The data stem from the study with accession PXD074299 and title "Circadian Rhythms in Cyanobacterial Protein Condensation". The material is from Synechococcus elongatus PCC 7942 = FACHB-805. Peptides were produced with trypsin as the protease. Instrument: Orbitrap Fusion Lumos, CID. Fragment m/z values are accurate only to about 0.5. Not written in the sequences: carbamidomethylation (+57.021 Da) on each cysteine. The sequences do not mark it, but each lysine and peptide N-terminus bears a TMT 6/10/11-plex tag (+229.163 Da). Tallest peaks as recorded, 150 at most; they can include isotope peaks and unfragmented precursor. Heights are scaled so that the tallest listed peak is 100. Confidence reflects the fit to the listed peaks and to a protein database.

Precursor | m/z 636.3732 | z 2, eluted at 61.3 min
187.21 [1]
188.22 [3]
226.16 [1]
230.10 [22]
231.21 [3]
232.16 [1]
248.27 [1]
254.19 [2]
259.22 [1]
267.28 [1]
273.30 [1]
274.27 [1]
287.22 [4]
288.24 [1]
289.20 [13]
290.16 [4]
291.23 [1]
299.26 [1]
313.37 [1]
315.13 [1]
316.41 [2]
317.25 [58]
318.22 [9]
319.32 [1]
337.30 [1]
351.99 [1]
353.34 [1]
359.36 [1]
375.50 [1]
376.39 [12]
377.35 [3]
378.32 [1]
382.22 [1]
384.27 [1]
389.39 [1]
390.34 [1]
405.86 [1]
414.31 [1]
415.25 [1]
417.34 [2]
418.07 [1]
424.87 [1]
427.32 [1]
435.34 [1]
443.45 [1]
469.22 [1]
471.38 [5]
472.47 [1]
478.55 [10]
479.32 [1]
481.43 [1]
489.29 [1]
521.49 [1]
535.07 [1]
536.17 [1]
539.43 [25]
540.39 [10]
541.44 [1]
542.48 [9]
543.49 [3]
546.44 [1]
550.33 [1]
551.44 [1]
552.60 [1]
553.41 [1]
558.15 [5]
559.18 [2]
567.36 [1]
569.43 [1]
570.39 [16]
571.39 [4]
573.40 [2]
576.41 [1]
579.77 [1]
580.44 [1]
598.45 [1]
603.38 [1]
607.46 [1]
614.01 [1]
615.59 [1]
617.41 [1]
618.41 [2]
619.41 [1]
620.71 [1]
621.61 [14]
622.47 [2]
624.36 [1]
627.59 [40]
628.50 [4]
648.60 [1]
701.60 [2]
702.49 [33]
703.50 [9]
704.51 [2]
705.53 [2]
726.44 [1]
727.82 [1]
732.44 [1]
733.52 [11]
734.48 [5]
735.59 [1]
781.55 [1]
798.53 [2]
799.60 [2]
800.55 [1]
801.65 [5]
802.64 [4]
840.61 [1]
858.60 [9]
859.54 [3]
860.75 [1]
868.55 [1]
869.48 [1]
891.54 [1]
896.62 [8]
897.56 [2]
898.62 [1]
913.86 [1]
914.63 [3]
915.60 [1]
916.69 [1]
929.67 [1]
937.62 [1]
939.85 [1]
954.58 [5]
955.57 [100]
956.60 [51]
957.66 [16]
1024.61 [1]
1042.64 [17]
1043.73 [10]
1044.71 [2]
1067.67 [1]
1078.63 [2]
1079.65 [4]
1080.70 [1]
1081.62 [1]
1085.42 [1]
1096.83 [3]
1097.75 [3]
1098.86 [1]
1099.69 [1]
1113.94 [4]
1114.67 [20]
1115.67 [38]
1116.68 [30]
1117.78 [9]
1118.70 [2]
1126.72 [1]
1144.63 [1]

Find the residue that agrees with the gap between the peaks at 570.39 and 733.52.
The gap is 163.13, which matches tyrosine (Y), residue mass 163.06.

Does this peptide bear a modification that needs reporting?
Negative.

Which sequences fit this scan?
SPGVYYK (confidence 0.99)

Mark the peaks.
a1 = 289.20, b1 = 317.25, y1 = 376.39, y1 M+1 = 377.35, b3 = 471.38, b3 M+1 = 472.47, y6(2+) = 478.55, y2 = 539.43, y2 M+1 = 540.39, b4 = 570.39, b4 M+1 = 571.39, precursor-18(2+) = 627.59, y3 = 702.49, y3 M+1 = 703.50, b5 = 733.52, b5 M+1 = 734.48, y4 = 801.65, y5 = 858.60, y5 M+1 = 859.54, b6 = 896.62, b6 M+1 = 897.56, y6 = 955.57, y6 M+1 = 956.60

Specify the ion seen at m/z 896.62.
The peak at m/z 896.62 belongs to b6, i.e. the first 6 residues (SPGVYY), charge 1+.

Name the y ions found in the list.
y1, y2, y3, y4, y5 and y6.

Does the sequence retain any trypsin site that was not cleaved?
No.

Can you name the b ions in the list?
b1, b3, b4, b5 and b6.